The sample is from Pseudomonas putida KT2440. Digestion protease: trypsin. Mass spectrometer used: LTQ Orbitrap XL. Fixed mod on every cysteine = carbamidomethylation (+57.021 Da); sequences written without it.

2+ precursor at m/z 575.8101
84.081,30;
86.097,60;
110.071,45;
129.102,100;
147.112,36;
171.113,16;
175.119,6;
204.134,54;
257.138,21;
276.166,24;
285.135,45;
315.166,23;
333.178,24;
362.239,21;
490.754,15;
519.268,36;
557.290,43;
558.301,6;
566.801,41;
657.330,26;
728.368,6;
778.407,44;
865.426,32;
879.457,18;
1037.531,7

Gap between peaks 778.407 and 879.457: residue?
For a gap of 101.050, the match is threonine (T), with residue mass 101.048.

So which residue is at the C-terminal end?
Lysine, K.

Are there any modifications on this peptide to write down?
Modifications to report: none.

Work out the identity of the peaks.
147.11 = y1 | 362.24 = y3 | 778.41 = y7 | 879.46 = y8 | 490.75 = y9^2 | 1037.53 = y10 | 519.27 = y10^2 | 171.11 = b2 | 129.10 = y1-H2O | 566.80 = precursor-H2O^2 | 84.08 = imm. K-NH3 | 86.10 = imm. L/I

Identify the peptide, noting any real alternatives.
LGTTGEMVSKK
Est. probability: 0.98